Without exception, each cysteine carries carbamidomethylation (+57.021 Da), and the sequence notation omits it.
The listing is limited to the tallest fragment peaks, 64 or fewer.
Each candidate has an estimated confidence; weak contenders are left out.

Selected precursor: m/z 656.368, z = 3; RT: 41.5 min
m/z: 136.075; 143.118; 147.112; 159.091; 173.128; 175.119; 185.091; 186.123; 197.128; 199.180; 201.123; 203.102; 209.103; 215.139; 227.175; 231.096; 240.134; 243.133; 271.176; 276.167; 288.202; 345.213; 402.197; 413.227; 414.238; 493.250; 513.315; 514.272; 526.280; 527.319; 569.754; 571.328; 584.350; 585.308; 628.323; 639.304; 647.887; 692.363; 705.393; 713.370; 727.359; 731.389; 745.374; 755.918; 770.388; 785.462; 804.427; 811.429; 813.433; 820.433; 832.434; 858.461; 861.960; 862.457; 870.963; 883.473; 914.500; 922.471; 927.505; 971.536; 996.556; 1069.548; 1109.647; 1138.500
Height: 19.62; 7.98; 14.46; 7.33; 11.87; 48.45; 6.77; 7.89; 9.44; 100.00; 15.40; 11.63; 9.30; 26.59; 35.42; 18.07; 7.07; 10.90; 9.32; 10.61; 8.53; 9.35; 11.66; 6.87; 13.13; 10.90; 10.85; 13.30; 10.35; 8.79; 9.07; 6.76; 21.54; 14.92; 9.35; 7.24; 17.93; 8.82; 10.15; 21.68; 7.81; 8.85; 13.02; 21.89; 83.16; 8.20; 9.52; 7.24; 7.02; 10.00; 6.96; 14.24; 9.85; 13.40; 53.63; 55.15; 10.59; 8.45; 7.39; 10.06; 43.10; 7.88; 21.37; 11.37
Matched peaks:
ion	m/z
y(1)	175.119
y(2)	276.167
y(3)	413.227
y(4)	514.272
y(5)	585.308
y(7)	713.370
y(8)	770.388
y(9)	883.473
y(10)	996.556
y(11)	1109.647
y(13) 2+	647.887
y(14) 2+	705.393
y(15) 2+	755.918
y(16) 2+	820.433
y(17) 2+	870.963
y(18) 2+	927.505
b(2)	227.175
b(8)	858.461
b(9)	971.536
y(16)-H2O 2+	811.429
y(17)-H2O 2+	861.960
y(17)-NH3 2+	862.457
a(2)	199.180
int GK	186.123
int IT-H2O	197.128
int TE-CO	203.102
int IT	215.139
int TE	231.096
int TDGK	402.197
ID: IITETDGKIILGGAATHTR, probability 99%
Elemental formula: C85H147N25O28 | Theoretical neutral mass: 1966.0847 Da | Explained intensity: 67% | Bonds covered: 16 of 18 | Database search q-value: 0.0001 | From protein: 6-hydroxypseudooxynicotine dehydrogenase complex subunit alpha (kdhA, A0A1J5JHM2) | Position in protein: 58-76 | Taxon: Neomoorella thermoacetica | Observed mass: 1966.082 Da
Another precursor seems to contribute: RGSIVAM[Oxidation]TPDDM[Oxidation]FAAVEK (3+), giving y(1) 147.112, b(5) 513.315, b(6) 584.350, b(7) 731.389, b(8) 832.434, y(10) 1138.500

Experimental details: The specimen is from Moorella thermoacetica ATCC 39073. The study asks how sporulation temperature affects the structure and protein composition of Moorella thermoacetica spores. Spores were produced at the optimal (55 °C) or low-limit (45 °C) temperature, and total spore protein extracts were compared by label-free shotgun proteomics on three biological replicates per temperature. Spores lysed by bead beating, proteins given a short SDS-PAGE migration and in-gel trypsin digestion; nanoLC C18 75-min gradient on a Q Exactive Plus, data-dependent HCD, label-free spectral counting. Recorded for this sample: strain: ATCC 39073; material: spores; treatment: sporulation at 55 °C; medium: meat liver agar; extract: total spore protein extract. Proteins were digested with trypsin. Fragment spectra were generated by HCD and measured on Exactive Plus.